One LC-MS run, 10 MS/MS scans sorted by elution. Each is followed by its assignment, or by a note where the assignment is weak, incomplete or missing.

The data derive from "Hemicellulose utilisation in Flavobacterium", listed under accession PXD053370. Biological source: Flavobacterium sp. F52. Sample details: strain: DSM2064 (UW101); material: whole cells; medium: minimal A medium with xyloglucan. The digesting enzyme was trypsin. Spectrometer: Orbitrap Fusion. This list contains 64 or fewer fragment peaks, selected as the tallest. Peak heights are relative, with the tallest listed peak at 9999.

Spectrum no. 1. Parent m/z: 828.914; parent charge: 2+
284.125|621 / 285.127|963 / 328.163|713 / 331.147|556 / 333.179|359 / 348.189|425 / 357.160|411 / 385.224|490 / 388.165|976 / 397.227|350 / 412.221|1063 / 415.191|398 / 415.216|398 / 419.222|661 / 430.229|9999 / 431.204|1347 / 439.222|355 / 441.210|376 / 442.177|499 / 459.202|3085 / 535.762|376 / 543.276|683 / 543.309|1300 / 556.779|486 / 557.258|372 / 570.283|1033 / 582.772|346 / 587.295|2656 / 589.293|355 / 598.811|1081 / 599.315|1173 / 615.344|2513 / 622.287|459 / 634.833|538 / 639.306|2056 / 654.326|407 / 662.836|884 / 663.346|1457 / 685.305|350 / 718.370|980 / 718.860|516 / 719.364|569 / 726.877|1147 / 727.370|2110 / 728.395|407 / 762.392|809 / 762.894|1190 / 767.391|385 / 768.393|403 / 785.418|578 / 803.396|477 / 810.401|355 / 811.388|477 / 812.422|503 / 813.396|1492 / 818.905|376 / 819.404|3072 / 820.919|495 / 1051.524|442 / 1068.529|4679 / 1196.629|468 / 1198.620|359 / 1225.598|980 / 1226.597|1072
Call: FIEAQSKTYDDALR
Confidence: 0.35
Alternatives: other (0.65)
Assigned peaks: 589.293 is b5, 598.811 is y10++, 599.315 is y10++ iso1, 685.305 is b12++, 1051.524 is b9-NH3, 1068.529 is b9
Probable second peptide in the scan: MAQGAKPGEGGQLPGEK, charge 2, m/z 827.91; its peaks: 333.179 is y3, 388.165 is b4, 430.229 is y4, 459.202 is b5, 587.295 is b6, 728.395 is y7, 785.418 is y8, 1196.629 is y12, 1225.598 is b13

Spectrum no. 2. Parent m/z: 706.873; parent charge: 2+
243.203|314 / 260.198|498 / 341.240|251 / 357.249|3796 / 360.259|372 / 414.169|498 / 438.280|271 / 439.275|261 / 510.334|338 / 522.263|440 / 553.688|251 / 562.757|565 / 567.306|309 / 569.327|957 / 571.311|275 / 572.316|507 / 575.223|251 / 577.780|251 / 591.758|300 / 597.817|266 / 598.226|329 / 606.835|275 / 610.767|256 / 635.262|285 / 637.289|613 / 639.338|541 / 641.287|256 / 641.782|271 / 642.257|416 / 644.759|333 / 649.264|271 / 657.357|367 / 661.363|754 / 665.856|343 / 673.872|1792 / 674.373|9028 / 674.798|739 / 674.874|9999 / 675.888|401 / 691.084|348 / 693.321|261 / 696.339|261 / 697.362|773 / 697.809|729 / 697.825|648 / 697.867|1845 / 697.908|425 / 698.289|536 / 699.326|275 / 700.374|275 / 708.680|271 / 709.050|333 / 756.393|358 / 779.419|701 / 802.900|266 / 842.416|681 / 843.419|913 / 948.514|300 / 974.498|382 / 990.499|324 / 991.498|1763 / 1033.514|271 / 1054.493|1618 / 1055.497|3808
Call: no confident match
Seems to contain ions of: RIPAAM(+15.99)GEPDPLK, charge 2, m/z 705.87; its peaks: 260.198 is y2, 357.249 is y3, 438.280 is b4, 569.327 is y5, 842.416 is b8, 1054.493 is b10

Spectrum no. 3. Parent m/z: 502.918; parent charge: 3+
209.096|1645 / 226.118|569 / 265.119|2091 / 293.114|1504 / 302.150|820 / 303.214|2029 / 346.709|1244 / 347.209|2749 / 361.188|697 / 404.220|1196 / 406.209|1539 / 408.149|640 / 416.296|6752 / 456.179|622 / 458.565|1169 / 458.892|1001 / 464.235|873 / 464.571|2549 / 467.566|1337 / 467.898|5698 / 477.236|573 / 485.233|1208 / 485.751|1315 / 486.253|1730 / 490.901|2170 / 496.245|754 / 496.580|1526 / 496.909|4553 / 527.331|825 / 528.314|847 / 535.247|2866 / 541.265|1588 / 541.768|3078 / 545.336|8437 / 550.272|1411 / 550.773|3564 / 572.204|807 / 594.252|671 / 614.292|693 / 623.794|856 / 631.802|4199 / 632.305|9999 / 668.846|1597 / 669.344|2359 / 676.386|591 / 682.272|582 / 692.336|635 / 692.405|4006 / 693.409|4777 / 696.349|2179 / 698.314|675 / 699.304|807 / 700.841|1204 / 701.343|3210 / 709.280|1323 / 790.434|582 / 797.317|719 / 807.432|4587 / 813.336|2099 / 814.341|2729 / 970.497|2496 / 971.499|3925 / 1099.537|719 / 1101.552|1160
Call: unassigned

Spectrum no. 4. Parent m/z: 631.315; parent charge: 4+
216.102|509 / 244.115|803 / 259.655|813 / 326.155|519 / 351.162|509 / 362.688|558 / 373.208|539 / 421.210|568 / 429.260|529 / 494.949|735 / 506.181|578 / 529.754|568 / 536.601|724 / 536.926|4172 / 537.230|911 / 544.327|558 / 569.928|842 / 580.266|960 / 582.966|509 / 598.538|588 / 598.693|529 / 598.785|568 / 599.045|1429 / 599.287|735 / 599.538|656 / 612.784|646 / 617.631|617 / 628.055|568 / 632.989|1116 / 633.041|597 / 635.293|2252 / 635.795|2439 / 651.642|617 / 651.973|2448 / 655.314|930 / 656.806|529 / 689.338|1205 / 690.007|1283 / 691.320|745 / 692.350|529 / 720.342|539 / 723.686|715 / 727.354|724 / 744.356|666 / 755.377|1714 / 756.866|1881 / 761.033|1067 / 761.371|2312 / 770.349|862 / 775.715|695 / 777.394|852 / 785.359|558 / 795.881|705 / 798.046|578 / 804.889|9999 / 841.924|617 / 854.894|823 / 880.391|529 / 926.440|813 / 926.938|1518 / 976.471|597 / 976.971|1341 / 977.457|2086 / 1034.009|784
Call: not identified

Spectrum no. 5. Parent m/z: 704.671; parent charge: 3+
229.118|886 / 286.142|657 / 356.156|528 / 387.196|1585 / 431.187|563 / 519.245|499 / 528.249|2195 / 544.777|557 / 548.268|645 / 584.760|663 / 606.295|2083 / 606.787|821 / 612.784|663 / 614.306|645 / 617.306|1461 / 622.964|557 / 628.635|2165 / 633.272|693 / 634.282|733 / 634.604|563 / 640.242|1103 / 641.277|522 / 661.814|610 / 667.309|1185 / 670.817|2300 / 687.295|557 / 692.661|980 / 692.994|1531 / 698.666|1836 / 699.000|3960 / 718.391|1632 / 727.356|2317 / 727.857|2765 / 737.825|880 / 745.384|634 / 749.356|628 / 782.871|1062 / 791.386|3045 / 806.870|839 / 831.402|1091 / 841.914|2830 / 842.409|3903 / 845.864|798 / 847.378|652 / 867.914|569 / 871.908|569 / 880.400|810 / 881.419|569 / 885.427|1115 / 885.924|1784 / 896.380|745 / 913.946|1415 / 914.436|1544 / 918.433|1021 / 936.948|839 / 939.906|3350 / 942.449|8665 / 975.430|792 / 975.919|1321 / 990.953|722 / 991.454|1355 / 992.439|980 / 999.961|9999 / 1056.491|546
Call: unassigned

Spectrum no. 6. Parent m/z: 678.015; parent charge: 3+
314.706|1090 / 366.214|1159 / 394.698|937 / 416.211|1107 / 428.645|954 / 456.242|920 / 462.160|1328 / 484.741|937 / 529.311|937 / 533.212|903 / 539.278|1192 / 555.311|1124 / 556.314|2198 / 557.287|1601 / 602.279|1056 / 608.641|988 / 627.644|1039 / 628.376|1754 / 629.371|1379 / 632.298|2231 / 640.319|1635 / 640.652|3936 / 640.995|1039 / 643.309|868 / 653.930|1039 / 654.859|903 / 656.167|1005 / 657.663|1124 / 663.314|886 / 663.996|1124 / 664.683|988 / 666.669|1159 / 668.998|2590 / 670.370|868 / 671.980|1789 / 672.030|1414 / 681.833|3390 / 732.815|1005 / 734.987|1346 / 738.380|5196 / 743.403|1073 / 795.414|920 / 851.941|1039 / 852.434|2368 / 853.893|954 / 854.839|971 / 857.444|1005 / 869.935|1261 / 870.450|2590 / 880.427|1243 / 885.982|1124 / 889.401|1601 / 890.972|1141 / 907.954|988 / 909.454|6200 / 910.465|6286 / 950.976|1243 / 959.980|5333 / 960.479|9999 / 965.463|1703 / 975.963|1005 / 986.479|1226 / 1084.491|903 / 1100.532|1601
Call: unidentified

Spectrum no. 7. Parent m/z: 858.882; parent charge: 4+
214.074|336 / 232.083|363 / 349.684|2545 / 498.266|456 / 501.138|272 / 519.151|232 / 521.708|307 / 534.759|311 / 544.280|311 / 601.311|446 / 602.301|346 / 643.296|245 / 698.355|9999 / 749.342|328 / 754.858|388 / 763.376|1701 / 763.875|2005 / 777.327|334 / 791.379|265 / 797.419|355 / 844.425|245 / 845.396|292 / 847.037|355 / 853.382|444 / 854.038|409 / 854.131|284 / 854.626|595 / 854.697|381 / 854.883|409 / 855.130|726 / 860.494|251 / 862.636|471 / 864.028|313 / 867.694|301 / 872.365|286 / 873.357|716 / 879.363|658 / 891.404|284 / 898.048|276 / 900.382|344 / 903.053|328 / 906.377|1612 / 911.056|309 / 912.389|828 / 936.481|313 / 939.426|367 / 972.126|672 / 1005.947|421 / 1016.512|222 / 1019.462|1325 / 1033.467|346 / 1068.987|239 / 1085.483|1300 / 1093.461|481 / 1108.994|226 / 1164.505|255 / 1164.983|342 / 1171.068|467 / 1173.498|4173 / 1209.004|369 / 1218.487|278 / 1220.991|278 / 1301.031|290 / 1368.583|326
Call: unknown

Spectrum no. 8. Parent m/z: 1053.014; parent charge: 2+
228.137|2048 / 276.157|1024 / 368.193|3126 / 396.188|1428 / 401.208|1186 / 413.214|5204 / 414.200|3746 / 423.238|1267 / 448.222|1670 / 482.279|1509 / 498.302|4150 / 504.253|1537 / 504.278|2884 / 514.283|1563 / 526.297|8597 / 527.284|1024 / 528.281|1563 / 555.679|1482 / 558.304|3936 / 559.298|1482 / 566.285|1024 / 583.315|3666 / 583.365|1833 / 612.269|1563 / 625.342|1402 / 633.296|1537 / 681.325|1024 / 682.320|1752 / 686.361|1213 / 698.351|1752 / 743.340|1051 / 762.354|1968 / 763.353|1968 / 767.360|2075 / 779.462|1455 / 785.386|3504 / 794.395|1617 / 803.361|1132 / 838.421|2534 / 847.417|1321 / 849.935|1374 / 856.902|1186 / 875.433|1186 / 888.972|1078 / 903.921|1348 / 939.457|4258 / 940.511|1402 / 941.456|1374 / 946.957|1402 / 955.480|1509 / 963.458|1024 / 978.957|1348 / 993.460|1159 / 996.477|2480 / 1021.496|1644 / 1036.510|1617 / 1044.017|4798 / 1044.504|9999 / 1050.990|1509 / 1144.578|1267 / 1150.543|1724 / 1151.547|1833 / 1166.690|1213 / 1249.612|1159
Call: no confident match

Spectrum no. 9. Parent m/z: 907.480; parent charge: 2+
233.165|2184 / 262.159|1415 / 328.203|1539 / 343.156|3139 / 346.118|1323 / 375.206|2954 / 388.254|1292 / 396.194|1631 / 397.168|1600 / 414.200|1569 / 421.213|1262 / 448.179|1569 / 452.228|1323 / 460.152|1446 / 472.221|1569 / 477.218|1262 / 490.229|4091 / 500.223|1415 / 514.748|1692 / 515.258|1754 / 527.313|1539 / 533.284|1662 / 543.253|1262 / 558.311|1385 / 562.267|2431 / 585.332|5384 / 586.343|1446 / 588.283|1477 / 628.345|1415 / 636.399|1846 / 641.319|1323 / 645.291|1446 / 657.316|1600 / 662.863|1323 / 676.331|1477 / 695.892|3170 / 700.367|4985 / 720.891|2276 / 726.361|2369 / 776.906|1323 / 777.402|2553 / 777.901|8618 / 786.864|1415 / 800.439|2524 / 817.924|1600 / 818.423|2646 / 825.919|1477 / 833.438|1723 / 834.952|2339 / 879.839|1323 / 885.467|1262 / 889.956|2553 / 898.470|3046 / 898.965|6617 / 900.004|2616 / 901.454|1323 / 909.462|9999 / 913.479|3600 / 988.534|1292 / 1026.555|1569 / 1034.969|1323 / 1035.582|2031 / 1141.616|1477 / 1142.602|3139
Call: none found

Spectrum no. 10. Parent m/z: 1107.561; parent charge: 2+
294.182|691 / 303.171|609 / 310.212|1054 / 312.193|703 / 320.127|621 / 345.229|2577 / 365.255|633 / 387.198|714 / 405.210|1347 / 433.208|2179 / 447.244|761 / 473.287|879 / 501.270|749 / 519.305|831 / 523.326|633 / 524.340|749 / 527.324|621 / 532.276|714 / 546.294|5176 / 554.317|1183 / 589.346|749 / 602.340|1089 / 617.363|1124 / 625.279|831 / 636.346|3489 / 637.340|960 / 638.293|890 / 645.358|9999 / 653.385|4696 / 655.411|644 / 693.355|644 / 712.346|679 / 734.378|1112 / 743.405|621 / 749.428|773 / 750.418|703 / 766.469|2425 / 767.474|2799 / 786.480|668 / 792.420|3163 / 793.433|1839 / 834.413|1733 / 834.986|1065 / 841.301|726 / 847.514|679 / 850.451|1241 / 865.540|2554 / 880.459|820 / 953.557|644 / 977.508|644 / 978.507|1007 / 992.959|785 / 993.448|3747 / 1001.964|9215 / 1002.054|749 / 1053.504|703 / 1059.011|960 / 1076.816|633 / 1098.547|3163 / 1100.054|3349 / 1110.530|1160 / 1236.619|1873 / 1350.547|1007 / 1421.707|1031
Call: none found
Seems to contain ions of: GFDLLVFGQGAGGNMIYQGLR, charge 2, m/z 1107.06; its peaks: 433.208 is b4, 473.287 is y4, 546.294 is b5, 636.346 is y5, 645.358 is b6, 749.428 is y6, 977.508 is b9, 1236.619 is y12